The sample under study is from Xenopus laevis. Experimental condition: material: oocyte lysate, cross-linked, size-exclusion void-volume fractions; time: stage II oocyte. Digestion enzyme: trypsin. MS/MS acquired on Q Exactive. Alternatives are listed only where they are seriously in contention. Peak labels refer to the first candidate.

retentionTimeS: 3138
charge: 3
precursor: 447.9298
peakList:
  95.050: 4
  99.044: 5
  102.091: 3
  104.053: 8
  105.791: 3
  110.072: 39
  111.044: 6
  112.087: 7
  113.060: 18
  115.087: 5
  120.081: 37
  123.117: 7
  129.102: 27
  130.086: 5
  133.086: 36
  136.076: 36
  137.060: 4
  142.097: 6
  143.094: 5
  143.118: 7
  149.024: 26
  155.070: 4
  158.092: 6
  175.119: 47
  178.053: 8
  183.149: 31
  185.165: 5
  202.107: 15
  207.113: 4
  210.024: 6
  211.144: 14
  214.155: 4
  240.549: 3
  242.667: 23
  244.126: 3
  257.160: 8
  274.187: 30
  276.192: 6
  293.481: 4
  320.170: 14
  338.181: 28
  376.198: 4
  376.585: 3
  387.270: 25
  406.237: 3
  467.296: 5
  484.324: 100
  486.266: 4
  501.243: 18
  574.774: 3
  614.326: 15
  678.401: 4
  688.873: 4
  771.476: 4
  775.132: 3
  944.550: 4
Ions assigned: y4 (484.324), y1 (175.119), immonium H (110.072), immonium Y (136.076), int(LP-CO) (183.149), y2 (274.187), b3 (338.181), y3 (387.270), y4^2 (242.667), b4 (501.243), b5 (614.326), int(LP) (211.144), b3-H2O (320.170), immonium M (104.053), y2-NH3 (257.160), immonium R-NH3 (112.087), y1-NH3 (158.092), y4-NH3 (467.296)
Call: SIHYLMLPIVR [secure]
Calculated monoisotopic mass: 1340.7639 Da; Explained intensity: 60%; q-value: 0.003; Protein match: Isoleucine--tRNA ligase, cytoplasmic (iars1.L, A0A1L8GP15); Taxon: Xenopus laevis